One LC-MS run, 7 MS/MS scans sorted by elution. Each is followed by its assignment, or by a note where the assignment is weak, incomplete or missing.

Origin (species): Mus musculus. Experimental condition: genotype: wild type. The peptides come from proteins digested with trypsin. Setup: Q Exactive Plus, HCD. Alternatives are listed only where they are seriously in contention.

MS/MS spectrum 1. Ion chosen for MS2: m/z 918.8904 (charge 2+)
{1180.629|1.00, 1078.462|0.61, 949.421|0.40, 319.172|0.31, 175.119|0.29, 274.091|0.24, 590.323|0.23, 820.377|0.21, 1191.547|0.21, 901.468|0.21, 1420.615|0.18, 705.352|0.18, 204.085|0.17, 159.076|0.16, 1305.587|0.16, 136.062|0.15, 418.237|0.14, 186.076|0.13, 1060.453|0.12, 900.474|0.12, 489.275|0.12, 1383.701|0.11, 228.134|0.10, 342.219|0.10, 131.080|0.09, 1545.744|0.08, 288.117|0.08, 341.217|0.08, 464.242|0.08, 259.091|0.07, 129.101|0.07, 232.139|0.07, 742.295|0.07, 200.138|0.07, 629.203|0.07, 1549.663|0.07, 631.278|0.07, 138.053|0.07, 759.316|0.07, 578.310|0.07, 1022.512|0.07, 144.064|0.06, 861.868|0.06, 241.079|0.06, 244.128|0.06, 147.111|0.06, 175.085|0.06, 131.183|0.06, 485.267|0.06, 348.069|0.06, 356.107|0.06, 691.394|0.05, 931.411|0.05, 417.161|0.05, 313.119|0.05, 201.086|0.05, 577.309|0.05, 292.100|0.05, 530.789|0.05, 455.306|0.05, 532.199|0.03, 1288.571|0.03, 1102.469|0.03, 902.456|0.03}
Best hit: SAEEDNLEEDDTAVSGR
Estimated confidence: confident, 99%
Next best: none
Molecular formula: C71H113N21O36
Calculated mass: 1835.7657 Da
Explained intensity: 55%
Source protein: Protein bassoon (Bsn, O88737)
Location: 865-881
Fragment annotation:
175.119	y1+ +R
232.139	y2+ +G
319.172	y3+ +S
418.237	y4+ +V
489.275	y5+ +A
590.323	y6+ +T
705.352	y7+ +D
820.377	y8+ +D
949.421	y9+ +E
1078.462	y10+ +E
1191.547	y11+ +L
1305.587	y12+ +N
1420.615	y13+ +D
1549.663	y14+ +E
159.076	b2+ +SA
288.117	b3+ +E
417.161	b4+ +E
759.316	b7+ +DNL
931.411	y9-H2O+
1060.453	y10-H2O+
1288.571	y12-NH3+
629.203	b6-NH3+
742.295	b7-NH3+
131.080	a2+
200.138	internal NL-CO
201.086	internal AE
228.134	internal NL
241.079	internal EE-H2O
244.128	internal VSG
259.091	internal EE

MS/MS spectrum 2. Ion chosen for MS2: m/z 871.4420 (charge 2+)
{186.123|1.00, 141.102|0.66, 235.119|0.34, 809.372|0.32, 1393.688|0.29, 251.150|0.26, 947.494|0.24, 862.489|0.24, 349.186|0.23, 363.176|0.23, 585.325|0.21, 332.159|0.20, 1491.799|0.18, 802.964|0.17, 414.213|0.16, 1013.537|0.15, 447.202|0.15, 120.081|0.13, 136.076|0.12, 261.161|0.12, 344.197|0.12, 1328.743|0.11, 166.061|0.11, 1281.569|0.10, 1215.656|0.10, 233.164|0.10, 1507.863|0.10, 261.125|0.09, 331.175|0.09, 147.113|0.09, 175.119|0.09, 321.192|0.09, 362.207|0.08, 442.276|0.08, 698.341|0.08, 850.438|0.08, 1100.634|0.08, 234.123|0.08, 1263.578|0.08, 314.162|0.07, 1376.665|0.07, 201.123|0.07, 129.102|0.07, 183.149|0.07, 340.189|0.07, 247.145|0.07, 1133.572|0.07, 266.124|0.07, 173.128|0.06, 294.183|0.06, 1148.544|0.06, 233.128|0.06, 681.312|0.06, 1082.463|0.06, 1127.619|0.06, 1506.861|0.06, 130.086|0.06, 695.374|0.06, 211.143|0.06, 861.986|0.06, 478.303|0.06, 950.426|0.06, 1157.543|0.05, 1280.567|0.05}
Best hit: [Carbamidomethyl]-KYPYWPHQPIENL
Estimated confidence: possible, 60%
Next best: K[Carbamidomethyl]YPYWPHQPIENL (unlikely, 30%)
Source protein: ATP synthase peripheral stalk subunit d, mitochondrial (Atp5pd, Q9DCX2)
Location: 149-161
Fragment annotation under the best match:
585.325	y5+
850.438	y7+ +HQ
947.494	y8+ +P
1133.572	y9+ +W
1393.688	y11+ +PY
186.123	b1+ +[Carbamidomethyl]-K
349.186	b2+ +Y
1157.543	b8+
695.374	y6-H2O+
1376.665	y11-NH3+
331.175	b2-H2O+
332.159	b2-NH3+
321.192	a2+
363.176	internal PHQ
447.202	internal PYW
681.312	internal PYWPH
809.372	internal PYWPHQ
136.076	imm(Y)

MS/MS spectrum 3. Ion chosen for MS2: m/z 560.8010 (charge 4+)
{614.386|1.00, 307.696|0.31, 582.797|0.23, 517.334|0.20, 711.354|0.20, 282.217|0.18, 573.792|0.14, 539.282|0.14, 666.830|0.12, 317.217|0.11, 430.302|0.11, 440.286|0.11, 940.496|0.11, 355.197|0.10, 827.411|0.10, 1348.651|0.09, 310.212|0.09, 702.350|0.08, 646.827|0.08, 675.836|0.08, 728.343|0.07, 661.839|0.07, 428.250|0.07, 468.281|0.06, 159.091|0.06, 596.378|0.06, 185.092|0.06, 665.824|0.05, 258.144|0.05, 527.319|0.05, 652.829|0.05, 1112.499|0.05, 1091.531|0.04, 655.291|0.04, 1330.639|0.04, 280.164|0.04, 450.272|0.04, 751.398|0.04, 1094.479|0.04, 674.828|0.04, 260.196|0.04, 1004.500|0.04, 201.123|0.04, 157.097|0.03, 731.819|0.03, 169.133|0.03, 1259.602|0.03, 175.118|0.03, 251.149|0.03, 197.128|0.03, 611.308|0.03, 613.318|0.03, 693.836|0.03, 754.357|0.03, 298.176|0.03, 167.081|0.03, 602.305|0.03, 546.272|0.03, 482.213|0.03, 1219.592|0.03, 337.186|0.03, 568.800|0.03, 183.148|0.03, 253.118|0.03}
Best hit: no confident match

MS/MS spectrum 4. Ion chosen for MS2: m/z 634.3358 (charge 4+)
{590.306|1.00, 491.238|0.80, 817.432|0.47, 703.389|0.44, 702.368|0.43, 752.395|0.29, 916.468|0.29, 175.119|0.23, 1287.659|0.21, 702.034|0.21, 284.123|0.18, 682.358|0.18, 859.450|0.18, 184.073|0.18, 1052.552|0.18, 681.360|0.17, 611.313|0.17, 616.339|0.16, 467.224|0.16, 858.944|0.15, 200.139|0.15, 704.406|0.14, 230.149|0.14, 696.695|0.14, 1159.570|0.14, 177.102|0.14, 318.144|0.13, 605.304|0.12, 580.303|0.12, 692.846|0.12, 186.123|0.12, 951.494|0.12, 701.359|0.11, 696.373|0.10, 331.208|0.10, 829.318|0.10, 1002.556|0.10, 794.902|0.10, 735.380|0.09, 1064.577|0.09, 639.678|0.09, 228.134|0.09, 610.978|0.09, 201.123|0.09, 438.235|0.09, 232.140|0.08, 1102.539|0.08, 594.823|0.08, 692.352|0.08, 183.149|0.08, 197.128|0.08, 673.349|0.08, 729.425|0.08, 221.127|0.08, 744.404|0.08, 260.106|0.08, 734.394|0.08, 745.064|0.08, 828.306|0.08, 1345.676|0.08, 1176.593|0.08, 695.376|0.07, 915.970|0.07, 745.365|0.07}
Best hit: [Carbamyl]-ASTKPLSRFWEWGKNIVC[Carbamidomethyl]VGR
Estimated confidence: likely, 80%
Next best: none
Fragment annotation:
175.119	y1+ +R
232.140	y2+ +G
331.208	y3+ +V
491.238	y4+ +C[Carbamidomethyl]
590.306	y5+ +V
703.389	y6+ +I
817.432	y7+ +N
1002.556	y9+ +GK
594.823	y10++ +W
1052.552	y17++
702.034	y17+++
859.450	b14++
916.468	b15++ +N
611.313	b15+++
1102.539	b18++ +IVC[Carbamidomethyl]
735.380	b18+++
184.073	b2-H2O+
186.123	internal GK
200.139	internal NI-CO
201.123	internal LS
228.134	internal NI
230.149	internal TK
260.106	internal VC[Carbamidomethyl]
702.368	y17+++ isotope

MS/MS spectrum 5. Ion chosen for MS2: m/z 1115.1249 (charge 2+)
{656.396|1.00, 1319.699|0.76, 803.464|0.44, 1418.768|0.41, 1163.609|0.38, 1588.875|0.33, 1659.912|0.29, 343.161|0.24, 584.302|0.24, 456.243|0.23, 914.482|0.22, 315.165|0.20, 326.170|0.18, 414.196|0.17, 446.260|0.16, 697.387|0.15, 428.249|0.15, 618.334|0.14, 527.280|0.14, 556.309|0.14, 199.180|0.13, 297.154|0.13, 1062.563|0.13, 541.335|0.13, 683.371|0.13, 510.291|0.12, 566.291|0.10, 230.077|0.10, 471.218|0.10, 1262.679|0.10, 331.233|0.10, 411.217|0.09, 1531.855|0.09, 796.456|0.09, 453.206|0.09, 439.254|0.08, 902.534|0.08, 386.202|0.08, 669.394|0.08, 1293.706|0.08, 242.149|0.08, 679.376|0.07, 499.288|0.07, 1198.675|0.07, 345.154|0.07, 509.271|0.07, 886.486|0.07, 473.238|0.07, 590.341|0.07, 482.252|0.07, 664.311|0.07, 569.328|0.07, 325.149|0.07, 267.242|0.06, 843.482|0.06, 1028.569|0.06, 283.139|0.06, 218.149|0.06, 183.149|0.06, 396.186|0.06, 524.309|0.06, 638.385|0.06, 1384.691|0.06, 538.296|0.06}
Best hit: LIN[Deamidated]GGIAGLVGVTC[Carbamidomethyl]VFPIDLAK via the M+1 peak
Estimated confidence: probable, 90%
Next best: none
Molecular formula: C102H170N24O29S
Calculated mass: 2227.2286 Da
Explained intensity: 66%
Source protein: Mitochondrial glutamate carrier 2 (Slc25a18, Q9DB41)
Location: 17-38
Fragment annotation:
218.149	y2+ +AK
331.233	y3+ +L
446.260	y4+ +D
656.396	y6+ +PI
803.464	y7+ +F
902.534	y8+ +V
1062.563	y9+ +C[Carbamidomethyl]
1163.609	y10+ +T
1262.679	y11+ +V
1319.699	y12+ +G
1418.768	y13+ +V
1531.855	y14+ +L
1588.875	y15+ +G
1659.912	y16+ +A
456.243	b5+
569.328	b6+ +I
697.387	b8+ +AG
428.249	y4-H2O+
541.335	y5-H2O+
638.385	y6-H2O+
679.376	b8-H2O+
199.180	a2+
669.394	a8+
230.077	internal N[Deamidated]GG
242.149	internal GIA
326.170	internal PID
343.161	internal IN[Deamidated]GG
439.254	internal PIDL
473.238	internal FPID
510.291	internal PIDLA

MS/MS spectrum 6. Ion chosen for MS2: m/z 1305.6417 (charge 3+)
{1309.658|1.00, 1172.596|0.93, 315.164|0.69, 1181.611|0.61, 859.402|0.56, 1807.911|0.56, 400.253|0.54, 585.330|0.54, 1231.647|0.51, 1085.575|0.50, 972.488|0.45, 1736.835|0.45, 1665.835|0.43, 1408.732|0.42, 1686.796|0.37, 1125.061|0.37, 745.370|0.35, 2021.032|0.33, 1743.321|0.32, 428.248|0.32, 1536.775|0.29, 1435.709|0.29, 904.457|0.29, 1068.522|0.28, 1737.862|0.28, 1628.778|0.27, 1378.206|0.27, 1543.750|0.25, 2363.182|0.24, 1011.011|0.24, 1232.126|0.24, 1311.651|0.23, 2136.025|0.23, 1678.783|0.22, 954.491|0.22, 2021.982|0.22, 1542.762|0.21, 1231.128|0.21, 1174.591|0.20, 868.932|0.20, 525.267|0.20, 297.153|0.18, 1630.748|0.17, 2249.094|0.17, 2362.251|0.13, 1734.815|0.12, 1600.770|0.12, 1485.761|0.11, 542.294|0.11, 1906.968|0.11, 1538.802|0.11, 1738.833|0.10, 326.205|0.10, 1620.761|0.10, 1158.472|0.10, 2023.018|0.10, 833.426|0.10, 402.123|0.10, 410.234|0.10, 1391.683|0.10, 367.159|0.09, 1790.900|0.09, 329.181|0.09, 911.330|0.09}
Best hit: TGVGINN[Deamidated]GDDVDFFVLLDNVAAEQVHSLLNC[Carbamidomethyl]PALER via the M+2 peak
Estimated confidence: probable, 85%
Next best: TGVGIN[Deamidated]NGDDVDFFVLLDNVAAEQVHSLLNC[Carbamidomethyl]PALER via the M+2 peak (unlikely, 5%)
Molecular formula: C170H266N46O58S
Calculated mass: 3911.9000 Da
Explained intensity: 78%
Source protein: Lysophosphatidic acid phosphatase type 6 (Acp6, Q8BP40)
Location: 229-264
Fragment annotation under the best match:
585.330	y5+
745.370	y6+ +C[Carbamidomethyl]
859.402	y7+ +N
972.488	y8+ +L
1085.575	y9+ +L
1172.596	y10+ +S
1309.658	y11+ +H
1408.732	y12+ +V
1536.775	y13+ +Q
1665.835	y14+ +E
833.426	y14++
1736.835	y15+ +A
868.932	y15++
1807.911	y16+ +A
904.457	y16++
1906.968	y17+ +V
2021.032	y18+ +N
1011.011	y18++
2136.025	y19+ +D
1068.522	y19++
2249.094	y20+ +L
1125.061	y20++
2362.251	y21+ +L
1181.611	y21++
1231.128	y22++ +V
1378.206	y24++ +FF
1435.709	y25++ +D
1542.762	y27++ +DV
1628.778	y29++ +GD
1743.321	y31++ +NN[Deamidated]
315.164	b4+
428.248	b5+ +I
542.294	b6+ +N
1158.472	b12+
954.491	y8-H2O+
1391.683	y12-NH3+
1790.900	y16-NH3+
1734.815	y31-NH3++
297.153	b4-H2O+
410.234	b5-H2O+
525.267	b6-NH3+
400.253	a5+
402.123	internal NN[Deamidated]GD

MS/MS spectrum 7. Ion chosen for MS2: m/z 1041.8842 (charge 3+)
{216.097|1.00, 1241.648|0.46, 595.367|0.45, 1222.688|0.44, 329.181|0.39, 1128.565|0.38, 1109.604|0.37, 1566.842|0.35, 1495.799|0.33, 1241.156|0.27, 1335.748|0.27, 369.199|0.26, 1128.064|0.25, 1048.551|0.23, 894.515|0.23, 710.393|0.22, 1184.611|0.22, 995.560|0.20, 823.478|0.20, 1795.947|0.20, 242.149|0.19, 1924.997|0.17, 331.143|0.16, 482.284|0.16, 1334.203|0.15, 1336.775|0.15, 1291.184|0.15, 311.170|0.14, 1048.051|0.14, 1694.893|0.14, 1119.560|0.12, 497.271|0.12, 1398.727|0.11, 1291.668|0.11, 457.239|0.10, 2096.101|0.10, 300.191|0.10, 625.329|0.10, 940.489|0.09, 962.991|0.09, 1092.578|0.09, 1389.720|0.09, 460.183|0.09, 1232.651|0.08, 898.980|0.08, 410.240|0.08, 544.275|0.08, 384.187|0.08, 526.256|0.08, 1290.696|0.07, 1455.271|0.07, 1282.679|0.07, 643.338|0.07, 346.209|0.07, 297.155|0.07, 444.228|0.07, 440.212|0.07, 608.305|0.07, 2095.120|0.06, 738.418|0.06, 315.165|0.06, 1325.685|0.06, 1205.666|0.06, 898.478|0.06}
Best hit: SQLQSVLLC[Carbamidomethyl]GIETQAC[Carbamidomethyl]ILNTALDLLH[Carbamidomethyl]R
Estimated confidence: likely, 75%
Next best: none
Fragment annotation:
369.199	y2+ +H[Carbamidomethyl]R
482.284	y3+ +L
595.367	y4+ +L
710.393	y5+ +D
823.478	y6+ +L
894.515	y7+ +A
995.560	y8+ +T
1109.604	y9+ +N
1222.688	y10+ +L
1495.799	y12+ +C[Carbamidomethyl]I
1566.842	y13+ +A
1694.893	y14+ +Q
1795.947	y15+ +T
898.478	y15++
1924.997	y16+ +E
962.991	y16++
2095.120	y18+ +GI
1048.051	y18++
1128.064	y19++ +C[Carbamidomethyl]
1184.611	y20++ +L
1241.156	y21++ +L
1290.696	y22++ +V
1334.203	y23++ +S
216.097	b2+ +SQ
329.181	b3+ +L
457.239	b4+ +Q
544.275	b5+ +S
643.338	b6+ +V
1092.578	y9-NH3+
1205.666	y10-NH3+
1119.560	y19-NH3++
1232.651	y21-NH3++
1325.685	y23-NH3++
1389.720	y24-NH3++
311.170	b3-H2O+
440.212	b4-NH3+
526.256	b5-H2O+
625.329	b6-H2O+
738.418	b7-H2O+
242.149	internal QL
297.155	internal QSV-H2O
300.191	internal SVL
315.165	internal QSV
331.143	internal LC[Carbamidomethyl]G
444.228	internal LLC[Carbamidomethyl]G
460.183	internal C[Carbamidomethyl]GIE
898.980	y15++ isotope
1048.551	y18++ isotope
1128.565	y19++ isotope
1241.648	y21++ isotope